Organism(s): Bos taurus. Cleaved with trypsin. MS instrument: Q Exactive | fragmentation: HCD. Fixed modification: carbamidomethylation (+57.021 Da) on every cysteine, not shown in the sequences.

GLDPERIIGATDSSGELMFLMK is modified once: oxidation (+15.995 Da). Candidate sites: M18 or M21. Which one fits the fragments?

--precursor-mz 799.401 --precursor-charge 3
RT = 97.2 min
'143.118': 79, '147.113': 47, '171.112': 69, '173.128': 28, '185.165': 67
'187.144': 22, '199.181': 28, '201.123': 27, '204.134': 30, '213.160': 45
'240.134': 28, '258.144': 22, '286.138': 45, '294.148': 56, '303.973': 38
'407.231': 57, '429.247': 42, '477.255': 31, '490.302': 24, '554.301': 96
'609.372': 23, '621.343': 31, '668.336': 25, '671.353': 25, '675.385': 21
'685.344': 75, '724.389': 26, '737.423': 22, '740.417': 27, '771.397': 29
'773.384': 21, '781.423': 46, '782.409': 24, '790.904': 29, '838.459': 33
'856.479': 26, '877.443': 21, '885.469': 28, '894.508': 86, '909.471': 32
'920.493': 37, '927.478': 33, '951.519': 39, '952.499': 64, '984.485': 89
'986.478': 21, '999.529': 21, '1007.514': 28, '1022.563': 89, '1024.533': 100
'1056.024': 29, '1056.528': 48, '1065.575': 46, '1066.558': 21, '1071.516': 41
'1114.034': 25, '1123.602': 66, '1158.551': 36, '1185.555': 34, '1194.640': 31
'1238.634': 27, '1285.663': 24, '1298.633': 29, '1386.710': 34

ion(s): y2 at 294.148, y3 at 407.231 and y4 at 554.301 | fits: M21 | does not fit: M18. The site is M21: GLDPERIIGATDSSGELMFLM[Oxidation]K.

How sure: 99%
Peak assignments:
ion	m/z
a2	143.12
y1	147.11
b2	171.11
a3	258.14
b3	286.14
y2	294.15
y3	407.23
y4-CH4SO	490.30
y4	554.30
internal-PERII	609.37
y5-CH4SO	621.34
b6	668.34
y5	685.34
b7	781.42
b8	894.51
y7-H2O	909.47
y8-CH4SO	920.49
y7	927.48
b9	951.52
y8	984.49
b19-H2O^2	986.48
y18^2	1007.51
b10	1022.56
y19^2	1056.02
y19^2+i	1056.53
y9	1071.52
b11	1123.60
y10	1158.55
b12	1238.63
Looks chimeric with: VLTGYLNYMVQLGK, charge 2, m/z 799.93; its peaks: y2 204.13, b2 213.16, y6 675.39, y9 1065.58, y11 1285.66, y12 1386.71